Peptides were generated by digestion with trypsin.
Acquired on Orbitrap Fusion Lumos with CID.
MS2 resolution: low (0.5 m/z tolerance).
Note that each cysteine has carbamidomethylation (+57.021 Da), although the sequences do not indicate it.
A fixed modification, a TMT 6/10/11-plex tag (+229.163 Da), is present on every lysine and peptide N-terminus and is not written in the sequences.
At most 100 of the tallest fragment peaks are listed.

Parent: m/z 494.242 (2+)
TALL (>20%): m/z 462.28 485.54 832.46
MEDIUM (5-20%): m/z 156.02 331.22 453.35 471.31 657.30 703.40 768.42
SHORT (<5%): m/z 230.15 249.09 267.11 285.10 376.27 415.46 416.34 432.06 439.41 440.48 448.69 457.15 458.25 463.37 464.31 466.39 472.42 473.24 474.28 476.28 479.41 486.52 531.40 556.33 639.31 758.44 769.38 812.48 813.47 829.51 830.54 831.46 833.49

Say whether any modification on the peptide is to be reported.
Yes (oxidation on M5).

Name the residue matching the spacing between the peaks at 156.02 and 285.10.
The spacing of 129.08 matches glutamate (E), whose residue mass is 129.04.

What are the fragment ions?
  156.02 y1
  285.10 y2
  657.30 y6
  331.22 b1
  556.33 b4
  703.40 b5
  832.46 b6
  485.54 prec-18^2
  833.49 b6 M+1

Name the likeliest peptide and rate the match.
TPGAM[+15.9949]EH
Probability: 0.95

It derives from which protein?
Myosin-2 (Myh2, G3UW82), residues 687 to 693 (not unique: other genes encoding it, 4).

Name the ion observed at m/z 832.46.
The peak at m/z 832.46 is the ion b6, which here means the first 6 residues (TPGAME), charge 1+.

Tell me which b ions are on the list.
b1, b4, b5 and b6.

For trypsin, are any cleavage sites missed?
No missed cleavages.